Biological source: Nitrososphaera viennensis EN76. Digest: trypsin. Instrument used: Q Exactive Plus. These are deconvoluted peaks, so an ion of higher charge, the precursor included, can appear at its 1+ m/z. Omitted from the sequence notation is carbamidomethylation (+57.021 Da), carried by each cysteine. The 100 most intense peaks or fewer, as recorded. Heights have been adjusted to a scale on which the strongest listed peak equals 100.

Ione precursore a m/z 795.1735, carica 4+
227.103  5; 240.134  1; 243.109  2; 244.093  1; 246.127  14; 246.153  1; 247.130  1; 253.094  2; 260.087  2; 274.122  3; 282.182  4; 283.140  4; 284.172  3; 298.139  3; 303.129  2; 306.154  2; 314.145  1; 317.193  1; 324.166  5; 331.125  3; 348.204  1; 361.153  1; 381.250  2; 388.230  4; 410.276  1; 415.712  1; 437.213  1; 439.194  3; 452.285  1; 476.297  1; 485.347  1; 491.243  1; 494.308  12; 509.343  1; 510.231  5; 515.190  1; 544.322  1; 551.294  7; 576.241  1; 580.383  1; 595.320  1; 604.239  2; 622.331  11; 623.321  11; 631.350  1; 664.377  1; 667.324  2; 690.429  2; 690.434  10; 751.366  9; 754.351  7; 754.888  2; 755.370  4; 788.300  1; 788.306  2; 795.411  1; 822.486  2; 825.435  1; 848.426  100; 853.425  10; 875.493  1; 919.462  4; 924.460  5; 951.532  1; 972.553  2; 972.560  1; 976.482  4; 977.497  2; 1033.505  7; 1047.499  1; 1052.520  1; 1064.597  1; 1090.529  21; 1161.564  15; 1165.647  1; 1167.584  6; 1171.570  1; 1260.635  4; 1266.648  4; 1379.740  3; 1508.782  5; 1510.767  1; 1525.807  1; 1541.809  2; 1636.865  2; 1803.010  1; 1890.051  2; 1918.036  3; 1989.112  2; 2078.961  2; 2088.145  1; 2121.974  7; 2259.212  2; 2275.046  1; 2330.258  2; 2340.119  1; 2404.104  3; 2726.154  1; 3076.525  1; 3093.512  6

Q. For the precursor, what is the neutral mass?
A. First m/z − 1.00728, then × 4: 3176.665 Da.

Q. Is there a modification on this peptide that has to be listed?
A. Negative.

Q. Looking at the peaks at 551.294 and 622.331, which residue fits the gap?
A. For a gap of 71.037, the match is alanine (A), with residue mass 71.037.

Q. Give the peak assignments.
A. {"227.103": "int PE", "243.109": "int AGGG", "246.153": "y2", "253.094": "int HD", "282.182": "int PAI", "283.140": "int GGAP", "298.139": "int APE", "306.154": "b3-H2O", "317.193": "y3", "324.166": "b3", "381.250": "int PAIV", "388.230": "y4", "410.276": "int KPAI", "415.712": "y8-H2O++", "437.213": "int HDAL", "439.194": "b4", "452.285": "int PAIVA", "510.231": "b5", "551.294": "y5", "595.320": "a6", "622.331": "y6", "623.321": "b6", "751.366": "y7", "754.351": "b7", "754.888": "b14++", "848.426": "y8", "853.425": "b8", "919.462": "y9", "924.460": "b9", "976.482": "y10", "1033.505": "y11", "1090.529": "y12", "1161.564": "y13", "1167.584": "b11", "1260.635": "y14", "1266.648": "b12", "1379.740": "b13", "1508.782": "b14", "1541.809": "y17", "1636.865": "b15", "1890.051": "a18", "1918.036": "b18", "2088.145": "b20", "2259.212": "b23", "2330.258": "b24"}

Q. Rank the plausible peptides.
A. SVHDALMVAKDVLEKPAIVAGGGAPEAYAAAR, almost certain